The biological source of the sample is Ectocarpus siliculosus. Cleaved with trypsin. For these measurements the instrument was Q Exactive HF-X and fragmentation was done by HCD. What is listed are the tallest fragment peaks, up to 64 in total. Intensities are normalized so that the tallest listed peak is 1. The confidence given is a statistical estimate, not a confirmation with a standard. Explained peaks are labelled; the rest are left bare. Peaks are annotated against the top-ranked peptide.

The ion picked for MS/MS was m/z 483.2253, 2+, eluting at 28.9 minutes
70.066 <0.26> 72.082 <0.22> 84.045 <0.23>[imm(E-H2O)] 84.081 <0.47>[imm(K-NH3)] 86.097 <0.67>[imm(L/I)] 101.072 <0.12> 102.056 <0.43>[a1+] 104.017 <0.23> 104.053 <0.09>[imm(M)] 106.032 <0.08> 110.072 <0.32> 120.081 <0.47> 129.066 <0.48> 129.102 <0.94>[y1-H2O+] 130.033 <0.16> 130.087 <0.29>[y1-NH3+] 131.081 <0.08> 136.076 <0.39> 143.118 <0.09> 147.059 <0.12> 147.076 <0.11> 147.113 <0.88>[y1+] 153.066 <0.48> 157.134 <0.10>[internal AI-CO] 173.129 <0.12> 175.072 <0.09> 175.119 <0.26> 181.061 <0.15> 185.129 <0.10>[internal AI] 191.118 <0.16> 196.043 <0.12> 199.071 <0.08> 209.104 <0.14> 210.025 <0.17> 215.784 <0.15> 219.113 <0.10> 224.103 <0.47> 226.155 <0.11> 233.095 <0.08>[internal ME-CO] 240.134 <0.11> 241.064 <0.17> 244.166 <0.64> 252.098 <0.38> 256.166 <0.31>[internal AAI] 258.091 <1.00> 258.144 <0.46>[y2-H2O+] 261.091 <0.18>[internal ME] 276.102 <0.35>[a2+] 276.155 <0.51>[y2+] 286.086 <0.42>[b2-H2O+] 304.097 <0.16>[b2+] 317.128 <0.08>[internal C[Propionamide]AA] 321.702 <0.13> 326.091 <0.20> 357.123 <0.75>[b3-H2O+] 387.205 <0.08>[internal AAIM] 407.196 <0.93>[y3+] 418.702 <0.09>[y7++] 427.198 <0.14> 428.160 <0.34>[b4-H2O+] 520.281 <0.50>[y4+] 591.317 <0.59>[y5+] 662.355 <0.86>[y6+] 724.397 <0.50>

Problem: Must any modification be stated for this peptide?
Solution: Yes. Modification list: propionamide on C2.

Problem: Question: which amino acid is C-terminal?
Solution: Residue: lysine (K).

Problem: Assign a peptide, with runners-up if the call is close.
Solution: EC[Propionamide]AAIMEK
Confidence: 90%

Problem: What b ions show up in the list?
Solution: b2.